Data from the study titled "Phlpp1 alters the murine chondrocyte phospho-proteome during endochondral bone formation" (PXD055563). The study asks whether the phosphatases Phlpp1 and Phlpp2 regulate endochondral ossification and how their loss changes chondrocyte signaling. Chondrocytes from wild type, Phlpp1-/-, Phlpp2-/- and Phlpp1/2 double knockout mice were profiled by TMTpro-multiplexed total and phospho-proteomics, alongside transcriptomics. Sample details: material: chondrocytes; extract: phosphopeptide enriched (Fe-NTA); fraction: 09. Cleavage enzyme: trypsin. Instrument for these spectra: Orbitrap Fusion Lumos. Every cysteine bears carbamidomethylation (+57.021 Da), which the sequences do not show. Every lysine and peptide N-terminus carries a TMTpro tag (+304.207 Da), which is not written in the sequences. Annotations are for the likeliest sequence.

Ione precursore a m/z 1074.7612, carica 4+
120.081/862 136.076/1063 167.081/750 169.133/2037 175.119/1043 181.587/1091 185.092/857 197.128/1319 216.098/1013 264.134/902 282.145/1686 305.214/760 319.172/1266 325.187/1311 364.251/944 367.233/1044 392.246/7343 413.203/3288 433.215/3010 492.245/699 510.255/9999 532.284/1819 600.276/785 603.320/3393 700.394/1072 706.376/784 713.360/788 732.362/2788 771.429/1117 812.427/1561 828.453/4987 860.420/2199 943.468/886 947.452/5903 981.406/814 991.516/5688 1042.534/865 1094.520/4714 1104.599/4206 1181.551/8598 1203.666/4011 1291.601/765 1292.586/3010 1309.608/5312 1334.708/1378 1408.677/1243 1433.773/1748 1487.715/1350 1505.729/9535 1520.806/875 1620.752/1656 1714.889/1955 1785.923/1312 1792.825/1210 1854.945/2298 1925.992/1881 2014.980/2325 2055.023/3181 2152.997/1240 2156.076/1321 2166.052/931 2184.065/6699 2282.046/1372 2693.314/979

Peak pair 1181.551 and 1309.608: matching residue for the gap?
The separation is 128.057, consistent with glutamine (Q) at residue mass 128.059.

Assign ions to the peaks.
120.081 = imm F | 136.076 = imm Y | 167.081 = int. PS-18 | 169.133 = int. PV-28 | 175.119 = y(1) | 185.092 = int. PS | 197.128 = int. PV | 216.098 = int. QS | 264.134 = int. PPS-18 | 282.145 = int. PPS | 305.214 = tag ion | 319.172 = y(3) | 325.187 = int. PVQ | 364.251 = a(1) | 392.246 = b(1) | 413.203 = int. PSLD | 433.215 = y(4) | 510.255 = int. PPSLD | 532.284 = y(5) | 600.276 = int. PPNAGY | 603.320 = y(6) | 700.394 = b(4) | 732.362 = y(7) | 771.429 = b(5) | 828.453 = b(6) | 860.420 = y(8) | 947.452 = y(9) | 991.516 = b(7) | 1094.520 = y(10) | 1104.599 = b(8) | 1181.551 = y(11) | 1203.666 = b(9) | 1291.601 = y(12)-18 | 1292.586 = y(12)-17 | 1309.608 = y(12) | 1334.708 = b(10) | 1408.677 = y(13) | 1433.773 = b(11) | 1487.715 = y(14)-18 | 1505.729 = y(14) | 1520.806 = b(12) | 1620.752 = y(15) | 1714.889 = b(14) | 1785.923 = b(15) | 1854.945 = b(16)-98 | 1925.992 = b(17)-98 | 2014.980 = y(19) | 2055.023 = b(18)-98 | 2152.997 = b(18) | 2184.065 = b(19)-98 | 2282.046 = b(19) | 2693.314 = b(24)-98

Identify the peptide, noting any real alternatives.
SPPNAGYLVMVSHGAS[Phospho]AEEPPSLDPVQSFSQEAVNSGR
Match confidence: 0.98

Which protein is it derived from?
Chondroitin sulfate proteoglycan 4 (Cspg4, Q8VHY0), residues 1285 to 1322.